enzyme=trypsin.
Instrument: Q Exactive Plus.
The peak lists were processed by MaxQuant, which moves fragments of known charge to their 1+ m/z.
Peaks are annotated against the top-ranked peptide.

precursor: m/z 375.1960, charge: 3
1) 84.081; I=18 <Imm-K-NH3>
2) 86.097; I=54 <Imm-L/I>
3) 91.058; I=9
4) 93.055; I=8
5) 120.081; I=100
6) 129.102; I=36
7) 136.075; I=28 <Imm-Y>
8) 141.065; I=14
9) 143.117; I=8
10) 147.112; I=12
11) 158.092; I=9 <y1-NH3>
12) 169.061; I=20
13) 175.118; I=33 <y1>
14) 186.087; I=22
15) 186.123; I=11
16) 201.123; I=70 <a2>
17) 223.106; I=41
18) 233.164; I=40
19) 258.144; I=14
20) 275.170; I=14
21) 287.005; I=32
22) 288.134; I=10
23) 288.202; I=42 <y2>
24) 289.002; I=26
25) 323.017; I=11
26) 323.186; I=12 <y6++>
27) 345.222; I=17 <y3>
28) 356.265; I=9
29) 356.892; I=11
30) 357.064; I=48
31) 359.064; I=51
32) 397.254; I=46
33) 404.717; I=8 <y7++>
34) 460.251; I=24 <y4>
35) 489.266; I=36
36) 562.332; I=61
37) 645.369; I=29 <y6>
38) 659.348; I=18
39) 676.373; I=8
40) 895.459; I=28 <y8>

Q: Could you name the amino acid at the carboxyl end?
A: Arginine (R).

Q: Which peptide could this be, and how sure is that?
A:
1. DISYGKDGIR (prob. 0.99)